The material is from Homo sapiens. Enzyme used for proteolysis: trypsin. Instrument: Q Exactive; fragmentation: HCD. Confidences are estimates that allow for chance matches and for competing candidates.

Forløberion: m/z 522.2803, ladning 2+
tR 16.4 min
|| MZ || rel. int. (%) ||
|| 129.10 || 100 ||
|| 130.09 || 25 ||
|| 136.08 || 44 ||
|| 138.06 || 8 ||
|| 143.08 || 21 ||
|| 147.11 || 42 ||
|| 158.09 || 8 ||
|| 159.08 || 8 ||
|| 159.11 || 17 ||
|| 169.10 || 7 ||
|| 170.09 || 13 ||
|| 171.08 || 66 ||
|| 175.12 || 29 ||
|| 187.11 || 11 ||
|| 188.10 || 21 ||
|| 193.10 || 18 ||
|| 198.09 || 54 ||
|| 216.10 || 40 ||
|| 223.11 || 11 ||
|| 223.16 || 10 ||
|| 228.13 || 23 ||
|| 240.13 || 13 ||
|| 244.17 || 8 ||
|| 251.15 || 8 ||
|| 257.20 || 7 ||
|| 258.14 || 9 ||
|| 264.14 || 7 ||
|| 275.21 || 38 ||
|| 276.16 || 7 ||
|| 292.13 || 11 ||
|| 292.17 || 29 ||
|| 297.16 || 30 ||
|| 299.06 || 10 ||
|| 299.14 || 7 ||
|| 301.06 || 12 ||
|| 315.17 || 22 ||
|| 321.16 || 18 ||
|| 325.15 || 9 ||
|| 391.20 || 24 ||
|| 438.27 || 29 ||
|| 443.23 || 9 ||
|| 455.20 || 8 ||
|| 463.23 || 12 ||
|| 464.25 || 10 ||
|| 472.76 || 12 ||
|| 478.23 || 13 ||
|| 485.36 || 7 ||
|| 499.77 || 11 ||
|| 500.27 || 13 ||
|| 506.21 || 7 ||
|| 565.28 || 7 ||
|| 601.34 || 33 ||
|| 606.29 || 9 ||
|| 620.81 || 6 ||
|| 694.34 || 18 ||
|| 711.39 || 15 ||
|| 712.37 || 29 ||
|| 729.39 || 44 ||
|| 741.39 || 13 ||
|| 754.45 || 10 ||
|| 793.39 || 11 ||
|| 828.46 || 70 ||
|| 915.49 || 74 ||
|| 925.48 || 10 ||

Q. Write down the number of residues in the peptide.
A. Peptide length = 8 residues.

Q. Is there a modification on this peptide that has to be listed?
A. Affirmative: carbamidomethylation on the N-terminus.

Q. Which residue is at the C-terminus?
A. Lysine (K).

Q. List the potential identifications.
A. (cam)-ASVQYYKK
Match confidence: 0.90

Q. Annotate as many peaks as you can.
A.
y1-H2O 129.10
y1-NH3 130.09
imm. Y 136.08
y1 147.11
int SV-CO 159.11
int SV-H2O 169.10
int SV 187.11
a2 188.10
b2-H2O 198.09
b2 216.10
int VQ 228.13
y2-H2O 257.20
int QY-CO 264.14
y2 275.21
int QY 292.13
int YK 292.17
b3-H2O 297.16
b3 315.17
int VQY 391.20
y3 438.27
b4 443.23
int QYY 455.20
int SVQY 478.23
y4 601.34
b5 606.29
y5-NH3 712.37
y5 729.39
y6 828.46
y7 915.49

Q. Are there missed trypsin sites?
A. Count: 1. Location: after K7.

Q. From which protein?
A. Lactase-like protein (LCTL, Q6UWM7), residues 489 to 496.

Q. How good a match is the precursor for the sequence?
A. Since the calculated m/z is 522.2796, the error works out to +1.2 ppm.